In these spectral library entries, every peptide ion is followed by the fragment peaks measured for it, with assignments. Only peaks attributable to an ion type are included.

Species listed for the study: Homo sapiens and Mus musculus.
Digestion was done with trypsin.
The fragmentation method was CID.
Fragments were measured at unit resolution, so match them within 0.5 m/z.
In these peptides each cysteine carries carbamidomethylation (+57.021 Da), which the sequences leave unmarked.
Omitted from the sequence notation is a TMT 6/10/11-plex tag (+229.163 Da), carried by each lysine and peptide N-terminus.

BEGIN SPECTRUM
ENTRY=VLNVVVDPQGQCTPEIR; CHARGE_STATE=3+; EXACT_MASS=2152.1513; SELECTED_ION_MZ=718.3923
       mass/charge Relative intensity         assignment
--------------------------------------------------------
             514.1               8437                 y4
             515.3               3141            y4 iso1
             593.2              10000              y10^2
             615.2               2176                 y5
             625.9               1456              b10^2
             650.7               3780              y11^2
             655.2               3153                 b4
             749.8                699              y13^2
             754.3               4165                 b5
             775.2               8774                 y6
             776.2                935            y6 iso1
             820.2               1732              b13^2
             853.4               6501                 b6
             854.5               4304            b6 iso1
             968.5               7282                 b7
            1300.3               1383                y11
            1301.3               1196           y11 iso1
END SPECTRUM
Chance of being right: 0.99